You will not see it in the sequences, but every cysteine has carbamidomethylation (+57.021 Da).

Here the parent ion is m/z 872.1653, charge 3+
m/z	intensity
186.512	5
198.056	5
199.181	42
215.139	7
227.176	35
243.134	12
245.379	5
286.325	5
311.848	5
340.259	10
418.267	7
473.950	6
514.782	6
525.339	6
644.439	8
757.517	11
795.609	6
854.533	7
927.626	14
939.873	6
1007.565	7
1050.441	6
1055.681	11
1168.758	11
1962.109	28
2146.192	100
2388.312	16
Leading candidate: IILEPSPFNENVALQGLLLLSAIK with a sodium ion in place of a proton (+21.982 Da); the site is not settled, possible
Peak annotations:
| m/z | ion |
|---|---|
| 199.18 | a2 |
| 215.14 | int LE-CO |
| 227.18 | b2 |
| 243.13 | int LE |
| 340.26 | b3 |
| 418.27 | y4 |
| 644.44 | y6 |
| 757.52 | y7 |
| 927.63 | y9 |
| 1055.68 | y10 |
| 1168.76 | y11 |
| 1962.11 | y18 |
| 2146.19 | y20 |
| 2388.31 | y22 |

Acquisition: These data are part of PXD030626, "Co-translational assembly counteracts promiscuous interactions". Sample: Saccharomyces cerevisiae. The sample: material: affinity pull-down eluate. Digest: trypsin. Instrument | Orbitrap Fusion Lumos. Fragment peaks have been charge-reduced to 1+ wherever their charge could be determined.